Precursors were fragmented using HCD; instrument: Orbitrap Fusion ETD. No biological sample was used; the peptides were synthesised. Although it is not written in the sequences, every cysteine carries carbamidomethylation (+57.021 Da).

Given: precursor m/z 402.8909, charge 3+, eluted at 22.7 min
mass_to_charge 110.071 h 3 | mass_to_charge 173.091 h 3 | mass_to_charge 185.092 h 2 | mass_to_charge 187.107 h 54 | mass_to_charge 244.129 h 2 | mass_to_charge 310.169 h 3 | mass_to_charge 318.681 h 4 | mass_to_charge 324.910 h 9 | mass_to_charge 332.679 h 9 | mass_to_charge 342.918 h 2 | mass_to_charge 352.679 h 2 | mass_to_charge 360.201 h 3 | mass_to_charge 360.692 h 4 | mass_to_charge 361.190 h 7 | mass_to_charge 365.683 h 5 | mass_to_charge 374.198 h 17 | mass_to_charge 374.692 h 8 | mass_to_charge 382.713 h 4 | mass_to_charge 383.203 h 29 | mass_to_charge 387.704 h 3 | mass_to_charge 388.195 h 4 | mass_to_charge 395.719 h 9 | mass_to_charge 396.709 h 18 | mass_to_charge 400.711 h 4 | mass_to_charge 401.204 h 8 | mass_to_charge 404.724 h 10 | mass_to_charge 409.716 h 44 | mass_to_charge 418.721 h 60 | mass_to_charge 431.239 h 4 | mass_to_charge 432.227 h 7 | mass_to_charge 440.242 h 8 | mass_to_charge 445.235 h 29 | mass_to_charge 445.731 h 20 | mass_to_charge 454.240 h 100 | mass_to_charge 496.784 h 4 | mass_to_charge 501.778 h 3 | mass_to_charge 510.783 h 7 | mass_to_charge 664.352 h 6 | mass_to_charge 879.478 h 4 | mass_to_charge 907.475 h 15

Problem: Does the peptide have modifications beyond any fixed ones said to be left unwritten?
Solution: No modification to report.

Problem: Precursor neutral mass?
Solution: 1205.651 Da, the result of (m/z minus 1.00728) times 3.

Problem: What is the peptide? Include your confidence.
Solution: QERLHTAALPA (99%)

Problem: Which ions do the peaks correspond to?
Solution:
| m/z | ion |
|---|---|
| 187.11 | y(2) |
| 360.20 | y(10)(3+) |
| 664.35 | b(5) |
| 332.68 | b(5)(2+) |
| 383.20 | b(6)(2+) |
| 418.72 | b(7)(2+) |
| 907.48 | b(8) |
| 454.24 | b(8)(2+) |
| 510.78 | b(9)(2+) |
| 374.20 | b(6)-18(2+) |
| 374.69 | b(6)-17(2+) |
| 409.72 | b(7)-18(2+) |
| 445.24 | b(8)-18(2+) |
| 445.73 | b(8)-17(2+) |
| 501.78 | b(9)-18(2+) |
| 879.48 | a(8) |
| 173.09 | int. TA |
| 244.13 | int. TAA |
| 110.07 | immonium H |